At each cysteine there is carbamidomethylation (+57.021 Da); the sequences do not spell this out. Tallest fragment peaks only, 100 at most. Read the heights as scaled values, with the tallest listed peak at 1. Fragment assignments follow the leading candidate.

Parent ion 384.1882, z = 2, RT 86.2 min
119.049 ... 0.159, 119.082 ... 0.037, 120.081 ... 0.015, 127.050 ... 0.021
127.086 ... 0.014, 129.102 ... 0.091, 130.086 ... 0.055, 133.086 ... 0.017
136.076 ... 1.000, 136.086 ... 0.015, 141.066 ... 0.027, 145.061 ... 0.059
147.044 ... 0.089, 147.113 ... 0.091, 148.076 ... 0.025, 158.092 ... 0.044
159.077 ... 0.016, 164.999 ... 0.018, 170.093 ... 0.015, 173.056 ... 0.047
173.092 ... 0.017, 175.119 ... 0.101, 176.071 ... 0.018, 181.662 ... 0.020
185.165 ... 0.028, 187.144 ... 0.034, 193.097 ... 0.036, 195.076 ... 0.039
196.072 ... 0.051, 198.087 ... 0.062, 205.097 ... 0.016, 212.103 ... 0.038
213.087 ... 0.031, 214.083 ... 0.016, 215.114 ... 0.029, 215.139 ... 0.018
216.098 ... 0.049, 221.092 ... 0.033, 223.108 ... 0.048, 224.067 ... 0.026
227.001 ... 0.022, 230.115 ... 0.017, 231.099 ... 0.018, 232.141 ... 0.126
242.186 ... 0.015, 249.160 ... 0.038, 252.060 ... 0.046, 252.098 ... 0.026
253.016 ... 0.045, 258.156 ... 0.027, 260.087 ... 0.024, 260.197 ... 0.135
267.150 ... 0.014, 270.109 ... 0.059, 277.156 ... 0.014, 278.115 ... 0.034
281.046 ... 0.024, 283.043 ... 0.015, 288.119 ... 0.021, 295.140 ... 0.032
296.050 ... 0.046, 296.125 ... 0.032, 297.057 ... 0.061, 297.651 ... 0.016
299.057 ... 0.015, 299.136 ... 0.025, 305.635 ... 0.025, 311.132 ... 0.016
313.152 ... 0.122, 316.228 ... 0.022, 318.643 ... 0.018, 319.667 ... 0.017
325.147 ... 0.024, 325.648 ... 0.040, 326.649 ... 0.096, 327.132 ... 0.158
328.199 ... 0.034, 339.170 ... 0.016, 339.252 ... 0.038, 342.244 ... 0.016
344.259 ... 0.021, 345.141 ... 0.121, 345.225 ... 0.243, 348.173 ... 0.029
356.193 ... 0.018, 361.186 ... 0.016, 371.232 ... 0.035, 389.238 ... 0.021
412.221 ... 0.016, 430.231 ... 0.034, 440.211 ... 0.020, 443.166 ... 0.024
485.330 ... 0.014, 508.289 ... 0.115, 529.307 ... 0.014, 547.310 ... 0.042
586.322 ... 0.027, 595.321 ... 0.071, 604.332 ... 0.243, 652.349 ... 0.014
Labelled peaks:
m/z 136.076: imm(Y)
m/z 345.225: y3
m/z 232.141: y2
m/z 508.289: y4
m/z 175.119: y1
m/z 595.321: y5
m/z 145.061: a2
m/z 173.056: b2
m/z 158.092: y1-NH3
m/z 328.199: y3-NH3
m/z 215.114: y2-NH3
m/z 260.087: b3
m/z 652.349: y6
Best candidate: DGSYLGR (confidence 99%)
Modifications: none | Formula: C32H50N10O12 | Share of listed intensity explained: 36% | Protein: Elongation factor P (efp, P9WNM3) | Residues: 178-184 | Stretches of unproven order: none
Another precursor seems to contribute: YGGTEIK (2+, m/z 384.20): y1 147.113, b2 221.092, y2 260.197, b3 278.115, y3 389.238, y5 547.310, y6 604.332

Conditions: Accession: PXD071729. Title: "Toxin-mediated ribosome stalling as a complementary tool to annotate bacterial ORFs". Sample origin: Mycobacterium tuberculosis H37Rv. Digestion was done with trypsin. Spectra were acquired on Orbitrap Eclipse.